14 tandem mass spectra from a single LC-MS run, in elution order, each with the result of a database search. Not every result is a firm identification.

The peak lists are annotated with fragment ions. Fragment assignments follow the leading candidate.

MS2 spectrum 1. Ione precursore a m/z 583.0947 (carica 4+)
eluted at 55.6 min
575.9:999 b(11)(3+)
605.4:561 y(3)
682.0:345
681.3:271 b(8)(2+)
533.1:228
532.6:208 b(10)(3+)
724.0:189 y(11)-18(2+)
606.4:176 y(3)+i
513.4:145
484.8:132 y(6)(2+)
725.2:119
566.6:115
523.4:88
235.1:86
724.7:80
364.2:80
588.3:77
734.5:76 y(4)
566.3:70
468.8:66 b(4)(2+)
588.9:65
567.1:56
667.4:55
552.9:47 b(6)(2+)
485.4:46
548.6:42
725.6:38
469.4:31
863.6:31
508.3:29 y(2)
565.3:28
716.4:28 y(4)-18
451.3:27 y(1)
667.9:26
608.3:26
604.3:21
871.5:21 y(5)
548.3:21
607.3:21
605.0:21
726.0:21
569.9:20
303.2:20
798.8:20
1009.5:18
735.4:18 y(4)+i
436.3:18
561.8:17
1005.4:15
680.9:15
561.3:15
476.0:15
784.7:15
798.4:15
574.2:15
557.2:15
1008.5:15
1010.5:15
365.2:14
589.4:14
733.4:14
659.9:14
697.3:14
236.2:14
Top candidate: [TMTpro]-K[TMTpro]GAAPAAWPHEPGK[TMTpro], almost certain
Calculated monoisotopic mass: 2328.3524 Da | Cleavages seen: 8 of 13

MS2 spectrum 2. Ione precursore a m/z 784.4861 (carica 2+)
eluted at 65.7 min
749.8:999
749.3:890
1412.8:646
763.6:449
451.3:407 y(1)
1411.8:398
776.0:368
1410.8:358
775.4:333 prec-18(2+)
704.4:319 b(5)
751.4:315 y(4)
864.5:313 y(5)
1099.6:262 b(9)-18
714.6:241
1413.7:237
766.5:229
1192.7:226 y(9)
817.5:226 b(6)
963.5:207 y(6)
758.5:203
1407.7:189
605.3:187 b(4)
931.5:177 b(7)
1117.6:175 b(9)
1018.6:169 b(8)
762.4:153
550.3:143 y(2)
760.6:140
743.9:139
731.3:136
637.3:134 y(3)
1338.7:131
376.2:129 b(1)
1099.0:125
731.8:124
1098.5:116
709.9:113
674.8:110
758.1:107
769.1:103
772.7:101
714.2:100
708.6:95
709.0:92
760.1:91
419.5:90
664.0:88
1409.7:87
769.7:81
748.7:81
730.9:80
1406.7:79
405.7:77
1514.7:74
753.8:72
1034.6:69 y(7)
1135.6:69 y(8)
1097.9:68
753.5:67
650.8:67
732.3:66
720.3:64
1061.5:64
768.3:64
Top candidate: [TMTpro]-AGTAVLNSVK[TMTpro], almost certain
Calculated monoisotopic mass: 1566.9590 Da | Cleavages seen: 9 of 9

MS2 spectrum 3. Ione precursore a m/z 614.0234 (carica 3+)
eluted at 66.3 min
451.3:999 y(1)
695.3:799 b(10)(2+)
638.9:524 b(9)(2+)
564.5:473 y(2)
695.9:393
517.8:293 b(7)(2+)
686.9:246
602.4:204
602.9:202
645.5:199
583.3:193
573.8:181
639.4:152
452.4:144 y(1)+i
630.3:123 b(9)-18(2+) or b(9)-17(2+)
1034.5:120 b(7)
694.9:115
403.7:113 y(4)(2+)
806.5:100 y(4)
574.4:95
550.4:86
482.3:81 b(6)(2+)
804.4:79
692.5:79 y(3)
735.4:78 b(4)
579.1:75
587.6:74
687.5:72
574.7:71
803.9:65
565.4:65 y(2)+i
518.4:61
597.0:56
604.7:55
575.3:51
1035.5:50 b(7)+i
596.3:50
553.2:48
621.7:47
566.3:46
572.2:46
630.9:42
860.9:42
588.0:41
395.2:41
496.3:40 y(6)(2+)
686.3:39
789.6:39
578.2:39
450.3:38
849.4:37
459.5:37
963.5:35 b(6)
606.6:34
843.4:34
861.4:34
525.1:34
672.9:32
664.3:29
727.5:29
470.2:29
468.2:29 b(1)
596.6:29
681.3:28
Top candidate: [TMTpro]-YGPLNNANQLK[TMTpro], almost certain
Calculated monoisotopic mass: 1839.0500 Da | Cleavages seen: 8 of 10

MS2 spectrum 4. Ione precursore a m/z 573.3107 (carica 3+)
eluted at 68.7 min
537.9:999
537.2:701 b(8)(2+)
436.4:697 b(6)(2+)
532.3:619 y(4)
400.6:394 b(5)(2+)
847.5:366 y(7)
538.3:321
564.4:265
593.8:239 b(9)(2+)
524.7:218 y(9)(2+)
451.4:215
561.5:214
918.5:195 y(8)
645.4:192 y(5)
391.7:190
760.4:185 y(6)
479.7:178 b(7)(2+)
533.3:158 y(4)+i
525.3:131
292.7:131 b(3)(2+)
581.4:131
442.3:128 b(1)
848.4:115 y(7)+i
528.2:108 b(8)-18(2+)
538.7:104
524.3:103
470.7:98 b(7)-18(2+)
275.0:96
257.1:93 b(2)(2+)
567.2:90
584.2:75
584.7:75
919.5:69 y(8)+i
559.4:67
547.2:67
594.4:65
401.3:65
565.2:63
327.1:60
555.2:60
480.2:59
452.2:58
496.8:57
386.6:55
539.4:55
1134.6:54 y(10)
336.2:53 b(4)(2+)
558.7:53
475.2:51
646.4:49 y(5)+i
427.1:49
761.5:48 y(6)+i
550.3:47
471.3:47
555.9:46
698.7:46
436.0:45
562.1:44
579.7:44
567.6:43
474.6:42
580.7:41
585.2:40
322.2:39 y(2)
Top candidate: [TMTpro]-HAASEASDLPLFR, almost certain
Calculated monoisotopic mass: 1716.9120 Da | Cleavages seen: 10 of 12

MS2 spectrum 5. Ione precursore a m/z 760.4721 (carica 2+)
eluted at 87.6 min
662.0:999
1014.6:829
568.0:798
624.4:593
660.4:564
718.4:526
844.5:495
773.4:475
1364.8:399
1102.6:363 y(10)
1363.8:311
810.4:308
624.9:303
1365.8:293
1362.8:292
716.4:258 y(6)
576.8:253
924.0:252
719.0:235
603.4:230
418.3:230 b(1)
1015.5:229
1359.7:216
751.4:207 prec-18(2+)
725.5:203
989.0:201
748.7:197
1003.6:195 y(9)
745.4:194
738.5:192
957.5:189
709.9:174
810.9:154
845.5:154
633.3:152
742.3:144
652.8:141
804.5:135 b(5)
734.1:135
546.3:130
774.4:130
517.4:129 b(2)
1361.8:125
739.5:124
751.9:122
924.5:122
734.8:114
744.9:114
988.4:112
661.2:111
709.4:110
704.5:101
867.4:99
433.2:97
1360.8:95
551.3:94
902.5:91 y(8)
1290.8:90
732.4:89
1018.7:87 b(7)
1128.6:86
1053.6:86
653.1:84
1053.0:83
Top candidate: [TMTpro]-LVTGETLTLLR, more likely than not

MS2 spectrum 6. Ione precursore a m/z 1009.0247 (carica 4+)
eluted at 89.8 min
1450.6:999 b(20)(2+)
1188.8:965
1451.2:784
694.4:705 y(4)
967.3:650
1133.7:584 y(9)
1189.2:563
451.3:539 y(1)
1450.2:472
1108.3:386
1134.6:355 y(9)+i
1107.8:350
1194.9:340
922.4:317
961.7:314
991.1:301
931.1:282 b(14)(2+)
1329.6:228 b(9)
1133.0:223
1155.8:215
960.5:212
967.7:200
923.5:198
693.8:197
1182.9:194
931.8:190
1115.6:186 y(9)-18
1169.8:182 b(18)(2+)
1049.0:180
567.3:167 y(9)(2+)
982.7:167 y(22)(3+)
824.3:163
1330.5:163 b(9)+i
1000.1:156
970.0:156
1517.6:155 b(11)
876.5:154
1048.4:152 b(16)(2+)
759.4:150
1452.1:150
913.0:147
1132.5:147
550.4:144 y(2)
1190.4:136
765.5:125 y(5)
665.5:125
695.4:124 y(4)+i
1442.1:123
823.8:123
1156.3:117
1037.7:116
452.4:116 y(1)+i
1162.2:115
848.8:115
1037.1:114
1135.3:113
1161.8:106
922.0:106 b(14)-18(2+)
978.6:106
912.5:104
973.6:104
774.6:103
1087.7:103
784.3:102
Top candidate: [TMTpro]-NYFGDGEELGMELTYANEEK[TMTpro]PLGTAGSVK[TMTpro] via the M+1 peak, highly likely
Calculated monoisotopic mass: 4031.0655 Da | Cleavages seen: 11 of 28

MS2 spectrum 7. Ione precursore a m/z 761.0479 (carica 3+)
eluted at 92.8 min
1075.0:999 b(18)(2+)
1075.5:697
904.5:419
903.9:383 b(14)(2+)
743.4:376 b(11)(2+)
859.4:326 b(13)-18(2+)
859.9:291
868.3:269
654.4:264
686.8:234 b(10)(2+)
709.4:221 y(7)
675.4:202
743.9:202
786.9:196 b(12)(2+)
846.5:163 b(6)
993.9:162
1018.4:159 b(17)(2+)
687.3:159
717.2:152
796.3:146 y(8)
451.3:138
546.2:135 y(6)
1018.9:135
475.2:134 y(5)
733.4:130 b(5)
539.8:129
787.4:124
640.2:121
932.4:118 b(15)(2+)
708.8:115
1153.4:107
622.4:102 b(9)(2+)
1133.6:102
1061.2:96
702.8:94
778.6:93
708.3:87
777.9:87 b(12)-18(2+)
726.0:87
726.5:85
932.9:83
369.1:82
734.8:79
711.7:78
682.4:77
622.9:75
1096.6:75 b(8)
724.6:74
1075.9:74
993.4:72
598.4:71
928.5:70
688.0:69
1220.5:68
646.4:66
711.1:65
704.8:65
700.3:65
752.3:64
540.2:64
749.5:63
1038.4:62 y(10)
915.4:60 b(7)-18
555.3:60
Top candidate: [TMTpro]-QTAGAISYFELSYAGDGIN, highly likely
Calculated monoisotopic mass: 2280.1235 Da | Cleavages seen: 12 of 18

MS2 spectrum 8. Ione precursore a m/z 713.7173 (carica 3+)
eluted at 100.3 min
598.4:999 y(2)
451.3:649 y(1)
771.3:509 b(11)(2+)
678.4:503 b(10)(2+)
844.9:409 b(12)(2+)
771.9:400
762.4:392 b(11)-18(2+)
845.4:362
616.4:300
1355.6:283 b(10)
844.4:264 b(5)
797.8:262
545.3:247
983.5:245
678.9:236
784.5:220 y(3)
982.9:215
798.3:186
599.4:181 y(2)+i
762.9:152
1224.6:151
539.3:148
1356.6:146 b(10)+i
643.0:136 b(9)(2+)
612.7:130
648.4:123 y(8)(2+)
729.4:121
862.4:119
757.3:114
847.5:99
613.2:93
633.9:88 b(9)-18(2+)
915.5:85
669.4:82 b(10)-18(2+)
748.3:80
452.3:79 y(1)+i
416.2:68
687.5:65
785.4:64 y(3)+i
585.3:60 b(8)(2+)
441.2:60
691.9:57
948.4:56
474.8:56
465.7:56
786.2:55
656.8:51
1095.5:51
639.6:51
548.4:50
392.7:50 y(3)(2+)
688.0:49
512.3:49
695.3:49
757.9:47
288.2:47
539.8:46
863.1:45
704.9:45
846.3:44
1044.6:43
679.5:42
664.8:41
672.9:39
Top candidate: [TMTpro]-AFYGTPDLDAWFK[TMTpro], highly likely
Calculated monoisotopic mass: 2138.1334 Da | Cleavages seen: 6 of 12

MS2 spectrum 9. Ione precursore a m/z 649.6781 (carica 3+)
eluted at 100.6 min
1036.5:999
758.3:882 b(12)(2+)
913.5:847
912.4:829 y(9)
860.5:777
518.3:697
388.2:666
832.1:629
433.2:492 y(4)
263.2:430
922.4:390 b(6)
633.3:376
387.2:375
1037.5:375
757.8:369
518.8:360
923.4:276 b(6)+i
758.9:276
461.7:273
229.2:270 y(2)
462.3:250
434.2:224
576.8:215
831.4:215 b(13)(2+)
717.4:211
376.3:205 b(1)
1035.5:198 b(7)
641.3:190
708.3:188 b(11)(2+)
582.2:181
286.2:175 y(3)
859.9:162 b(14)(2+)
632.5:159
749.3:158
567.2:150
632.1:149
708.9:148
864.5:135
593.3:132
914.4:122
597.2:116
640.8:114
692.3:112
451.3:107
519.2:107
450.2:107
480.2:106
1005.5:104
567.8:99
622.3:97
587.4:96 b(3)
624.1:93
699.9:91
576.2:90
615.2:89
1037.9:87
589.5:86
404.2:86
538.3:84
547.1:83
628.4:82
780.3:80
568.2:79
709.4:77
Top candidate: [TMTpro]-APNGYDLPDPAVFGPL, highly likely
Calculated monoisotopic mass: 1946.0110 Da | Cleavages seen: 8 of 15

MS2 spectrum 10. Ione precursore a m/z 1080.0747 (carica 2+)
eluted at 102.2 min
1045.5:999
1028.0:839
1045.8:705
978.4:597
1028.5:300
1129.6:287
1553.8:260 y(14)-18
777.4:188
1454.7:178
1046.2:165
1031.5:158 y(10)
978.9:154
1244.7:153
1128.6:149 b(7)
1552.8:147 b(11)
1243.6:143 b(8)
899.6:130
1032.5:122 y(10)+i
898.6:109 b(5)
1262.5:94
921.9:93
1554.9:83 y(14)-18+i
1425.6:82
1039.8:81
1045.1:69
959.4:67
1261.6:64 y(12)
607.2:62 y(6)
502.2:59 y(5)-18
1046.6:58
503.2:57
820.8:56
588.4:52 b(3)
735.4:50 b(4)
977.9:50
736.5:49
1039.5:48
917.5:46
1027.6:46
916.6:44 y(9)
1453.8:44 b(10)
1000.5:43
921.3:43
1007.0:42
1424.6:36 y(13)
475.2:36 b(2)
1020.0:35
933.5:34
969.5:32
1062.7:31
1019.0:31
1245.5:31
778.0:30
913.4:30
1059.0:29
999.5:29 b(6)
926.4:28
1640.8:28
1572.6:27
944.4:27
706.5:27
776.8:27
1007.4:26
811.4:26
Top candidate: [TMTpro]-GILFYTEDPIVSSDIVS, highly likely
Calculated monoisotopic mass: 2158.1370 Da | Cleavages seen: 9 of 16

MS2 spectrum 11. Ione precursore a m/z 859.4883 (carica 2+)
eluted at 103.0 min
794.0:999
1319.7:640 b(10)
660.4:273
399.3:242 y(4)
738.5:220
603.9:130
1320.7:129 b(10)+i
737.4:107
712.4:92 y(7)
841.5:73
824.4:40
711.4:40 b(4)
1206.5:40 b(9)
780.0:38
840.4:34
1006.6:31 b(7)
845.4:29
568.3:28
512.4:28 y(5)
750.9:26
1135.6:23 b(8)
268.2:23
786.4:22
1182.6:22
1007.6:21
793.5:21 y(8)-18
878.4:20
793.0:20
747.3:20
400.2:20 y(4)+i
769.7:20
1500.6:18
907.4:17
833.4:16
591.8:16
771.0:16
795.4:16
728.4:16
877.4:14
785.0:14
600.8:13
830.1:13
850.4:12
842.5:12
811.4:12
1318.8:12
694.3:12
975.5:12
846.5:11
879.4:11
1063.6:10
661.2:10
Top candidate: [TMTpro]-GADYPVVEALPGIL, highly likely
Calculated monoisotopic mass: 1716.9623 Da | Cleavages seen: 5 of 13

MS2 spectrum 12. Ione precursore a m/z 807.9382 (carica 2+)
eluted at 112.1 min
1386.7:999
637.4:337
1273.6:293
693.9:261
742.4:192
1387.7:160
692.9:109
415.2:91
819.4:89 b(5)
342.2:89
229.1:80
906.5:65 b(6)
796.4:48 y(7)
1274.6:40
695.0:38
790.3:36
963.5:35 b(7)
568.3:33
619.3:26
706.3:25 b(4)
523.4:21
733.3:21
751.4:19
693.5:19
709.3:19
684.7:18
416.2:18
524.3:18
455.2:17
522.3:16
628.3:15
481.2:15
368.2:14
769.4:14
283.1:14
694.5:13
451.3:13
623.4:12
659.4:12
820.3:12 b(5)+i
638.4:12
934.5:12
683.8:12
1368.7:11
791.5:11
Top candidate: [TMTpro]-TGNEISGYLPLF, more likely than not

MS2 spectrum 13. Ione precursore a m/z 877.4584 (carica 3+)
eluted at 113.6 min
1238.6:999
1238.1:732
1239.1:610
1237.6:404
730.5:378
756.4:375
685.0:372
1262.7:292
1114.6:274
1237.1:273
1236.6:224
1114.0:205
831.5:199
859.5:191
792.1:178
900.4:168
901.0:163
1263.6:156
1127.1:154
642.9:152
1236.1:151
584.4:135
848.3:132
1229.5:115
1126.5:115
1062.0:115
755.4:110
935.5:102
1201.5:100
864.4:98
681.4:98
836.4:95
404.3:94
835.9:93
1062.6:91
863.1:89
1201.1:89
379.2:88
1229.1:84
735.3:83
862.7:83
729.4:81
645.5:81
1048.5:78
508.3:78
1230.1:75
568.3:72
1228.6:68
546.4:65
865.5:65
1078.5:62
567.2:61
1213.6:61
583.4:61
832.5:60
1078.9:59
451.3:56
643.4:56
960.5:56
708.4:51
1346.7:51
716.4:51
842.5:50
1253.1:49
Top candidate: none found

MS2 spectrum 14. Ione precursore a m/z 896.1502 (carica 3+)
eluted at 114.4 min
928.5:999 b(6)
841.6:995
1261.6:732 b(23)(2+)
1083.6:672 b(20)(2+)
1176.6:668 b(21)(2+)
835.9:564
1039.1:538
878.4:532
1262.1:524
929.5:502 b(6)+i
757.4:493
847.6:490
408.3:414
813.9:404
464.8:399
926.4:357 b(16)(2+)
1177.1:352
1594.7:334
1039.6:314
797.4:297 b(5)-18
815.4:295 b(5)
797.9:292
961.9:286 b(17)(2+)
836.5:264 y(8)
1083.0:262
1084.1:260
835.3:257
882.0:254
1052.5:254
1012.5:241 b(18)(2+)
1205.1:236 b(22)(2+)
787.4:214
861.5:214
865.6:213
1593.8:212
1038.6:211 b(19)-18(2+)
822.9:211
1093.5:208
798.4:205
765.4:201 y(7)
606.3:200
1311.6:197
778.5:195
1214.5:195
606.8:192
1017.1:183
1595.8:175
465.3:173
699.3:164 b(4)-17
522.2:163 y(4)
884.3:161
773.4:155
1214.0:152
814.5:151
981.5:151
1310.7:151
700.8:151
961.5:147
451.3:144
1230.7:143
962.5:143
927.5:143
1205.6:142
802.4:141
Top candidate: [TMTpro]-SPNIVLPDAPDLATAAATAAWGIF, about even

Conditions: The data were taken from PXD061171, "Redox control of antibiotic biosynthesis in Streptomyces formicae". Biological source: Streptomyces formicae. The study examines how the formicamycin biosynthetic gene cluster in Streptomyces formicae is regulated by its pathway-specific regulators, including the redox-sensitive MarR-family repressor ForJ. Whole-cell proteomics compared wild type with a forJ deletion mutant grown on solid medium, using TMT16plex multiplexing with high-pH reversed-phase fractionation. Experimental condition: material: whole-cell biomass; medium: SFM agar; time: 5 days growth. Proteins were cut into peptides with trypsin. Acquired on Orbitrap Eclipse with CID. The fragment scans are low resolution (about ±0.5 m/z).